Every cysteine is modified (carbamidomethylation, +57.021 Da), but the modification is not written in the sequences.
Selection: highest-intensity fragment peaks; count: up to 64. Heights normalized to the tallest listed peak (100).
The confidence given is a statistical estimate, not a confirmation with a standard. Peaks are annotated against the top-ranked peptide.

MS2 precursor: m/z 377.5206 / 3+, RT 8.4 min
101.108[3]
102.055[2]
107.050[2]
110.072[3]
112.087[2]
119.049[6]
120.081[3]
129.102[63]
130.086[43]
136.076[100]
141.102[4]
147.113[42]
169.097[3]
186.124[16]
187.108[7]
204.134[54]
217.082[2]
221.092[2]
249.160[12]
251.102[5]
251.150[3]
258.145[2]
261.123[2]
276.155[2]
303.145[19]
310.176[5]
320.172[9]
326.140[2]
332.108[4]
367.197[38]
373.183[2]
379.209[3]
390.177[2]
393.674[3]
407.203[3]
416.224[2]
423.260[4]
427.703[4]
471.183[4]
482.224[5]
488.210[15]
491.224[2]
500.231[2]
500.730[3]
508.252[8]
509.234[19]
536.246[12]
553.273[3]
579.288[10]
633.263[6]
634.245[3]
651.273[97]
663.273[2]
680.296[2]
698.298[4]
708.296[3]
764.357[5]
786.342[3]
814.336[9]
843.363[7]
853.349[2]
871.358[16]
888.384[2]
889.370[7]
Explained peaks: y1 +K = 147.113, y2 +G = 204.134, y3 +Y = 367.197, y4 +D = 482.224, y6 +SE = 698.298, y7²⁺ +R = 427.703, y8²⁺ +Y = 509.234, b6 = 764.357, y1-H2O = 129.102, y1-NH3 = 130.086, y2-H2O = 186.124, y2-NH3 = 187.108, y8-H2O²⁺ = 500.231, a2 = 249.160, internal-SE = 217.082, internal-YG = 221.092, internal-YR = 320.172, internal-SED = 332.108, internal-RSE = 373.183, internal-YRS = 407.203, internal-RSED = 488.210, internal-YRSE = 536.246, K immonium = 101.108, E immonium = 102.055, R-NH3 immonium = 112.087, Y immonium = 136.076
ID: LYRSEDYGK
Estimated confidence: 99%
Other possibilities: nothing close
PTMs: none
Formula: C50H75N13O17
Calculated monoisotopic mass: 1129.5404 Da
Intensity explained: 64%
Backbone bonds with an ion: 7 of 8
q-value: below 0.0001
Protein match: Sortilin (Sort1, Q6PHU5)
Location: 142-150
Protein's organism: Mus musculus
Order taken from the database: S4-E5

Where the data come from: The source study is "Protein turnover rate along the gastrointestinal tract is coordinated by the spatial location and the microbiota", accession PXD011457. The biological material was derived from Mus musculus. Digested with trypsin. How were the ions fragmented? By HCD.